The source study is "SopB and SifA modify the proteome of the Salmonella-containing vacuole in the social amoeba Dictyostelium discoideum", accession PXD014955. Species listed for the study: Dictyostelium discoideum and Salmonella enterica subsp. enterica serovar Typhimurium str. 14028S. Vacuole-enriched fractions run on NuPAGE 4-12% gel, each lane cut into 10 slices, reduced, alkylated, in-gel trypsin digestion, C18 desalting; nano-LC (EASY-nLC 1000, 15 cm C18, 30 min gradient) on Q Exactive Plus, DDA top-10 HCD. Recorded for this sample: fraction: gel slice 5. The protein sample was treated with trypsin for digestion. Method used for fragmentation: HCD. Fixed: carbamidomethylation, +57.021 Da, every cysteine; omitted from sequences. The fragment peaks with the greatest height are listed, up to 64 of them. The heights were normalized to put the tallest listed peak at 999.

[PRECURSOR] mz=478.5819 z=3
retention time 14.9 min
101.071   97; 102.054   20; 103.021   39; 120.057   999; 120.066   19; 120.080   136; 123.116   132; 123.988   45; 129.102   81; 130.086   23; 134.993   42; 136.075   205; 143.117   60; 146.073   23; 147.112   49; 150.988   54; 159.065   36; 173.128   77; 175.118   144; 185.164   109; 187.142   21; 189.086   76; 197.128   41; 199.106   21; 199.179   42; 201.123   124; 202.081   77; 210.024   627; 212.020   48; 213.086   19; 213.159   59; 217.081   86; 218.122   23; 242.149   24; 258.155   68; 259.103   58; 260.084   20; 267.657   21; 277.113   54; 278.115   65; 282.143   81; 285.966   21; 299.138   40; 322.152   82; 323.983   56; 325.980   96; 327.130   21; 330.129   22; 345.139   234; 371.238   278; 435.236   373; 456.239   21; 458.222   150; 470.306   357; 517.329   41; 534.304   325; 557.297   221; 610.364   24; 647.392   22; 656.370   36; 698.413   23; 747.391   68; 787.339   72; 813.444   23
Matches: {"SEQLVDDIVIM[Oxidation]R": "firm, 99%"}
Calculated mass: 1432.7232 Da
Precursor mass error: +0.5 ppm
Matched intensity: 41%
Backbone bonds with an ion: 9 of 11
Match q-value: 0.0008
Source protein: Lysosomal alpha-mannosidase (manA, P34098)
Position in protein: 400-411
Species: Dictyostelium discoideum
Measured neutral mass: 1432.724 Da
Ions assigned:
175.12	y1
322.15	y2
435.24	y3
218.12	y3++
534.30	y4
267.66	y4++
647.39	y5
217.08	b2
345.14	b3
458.22	b4
557.30	b5
787.34	b7
258.16	y2-CH4SO
371.24	y3-CH4SO
470.31	y4-CH4SO
698.41	y6-CH4SO
813.44	y7-CH4SO
327.13	b3-H2O
189.09	a2
330.13	int. VDD
101.07	imm(Q)
102.05	imm(E)